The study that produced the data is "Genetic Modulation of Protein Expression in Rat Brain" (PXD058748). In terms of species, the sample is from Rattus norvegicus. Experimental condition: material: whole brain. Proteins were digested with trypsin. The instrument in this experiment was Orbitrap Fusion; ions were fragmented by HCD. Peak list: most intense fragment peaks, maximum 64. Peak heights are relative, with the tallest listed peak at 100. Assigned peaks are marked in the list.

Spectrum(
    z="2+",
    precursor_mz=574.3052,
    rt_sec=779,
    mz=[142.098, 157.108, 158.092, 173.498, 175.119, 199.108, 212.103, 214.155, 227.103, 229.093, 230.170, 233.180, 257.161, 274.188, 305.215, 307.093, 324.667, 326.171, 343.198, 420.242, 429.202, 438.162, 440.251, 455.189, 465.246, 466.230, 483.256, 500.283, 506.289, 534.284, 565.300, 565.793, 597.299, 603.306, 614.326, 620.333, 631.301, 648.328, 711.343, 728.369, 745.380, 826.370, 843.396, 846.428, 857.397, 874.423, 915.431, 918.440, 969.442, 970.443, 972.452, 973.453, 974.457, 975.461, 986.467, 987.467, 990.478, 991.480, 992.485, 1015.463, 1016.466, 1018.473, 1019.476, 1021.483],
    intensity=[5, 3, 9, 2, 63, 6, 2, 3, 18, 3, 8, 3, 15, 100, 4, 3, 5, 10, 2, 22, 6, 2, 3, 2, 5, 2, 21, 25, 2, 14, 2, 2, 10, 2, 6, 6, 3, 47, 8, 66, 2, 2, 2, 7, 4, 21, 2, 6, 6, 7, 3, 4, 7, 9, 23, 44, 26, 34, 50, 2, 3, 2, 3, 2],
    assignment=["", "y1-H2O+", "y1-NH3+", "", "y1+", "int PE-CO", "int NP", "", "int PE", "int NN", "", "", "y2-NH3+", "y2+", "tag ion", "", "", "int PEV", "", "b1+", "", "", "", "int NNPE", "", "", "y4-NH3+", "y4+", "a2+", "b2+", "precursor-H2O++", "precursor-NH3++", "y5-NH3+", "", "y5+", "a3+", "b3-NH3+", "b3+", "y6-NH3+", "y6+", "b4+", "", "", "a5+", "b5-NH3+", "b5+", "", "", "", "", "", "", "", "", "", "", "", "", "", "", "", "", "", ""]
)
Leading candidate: [TMTpro]-DNNPEVR
Certainty: 99%
PTMs: a TMTpro tag on the N-terminus
Molecular formula: C41[13C]7H79N13[15N]2O17
Cleavages seen: 6 of 6
Protein's organism: Rattus norvegicus
Order not shown by the fragments: none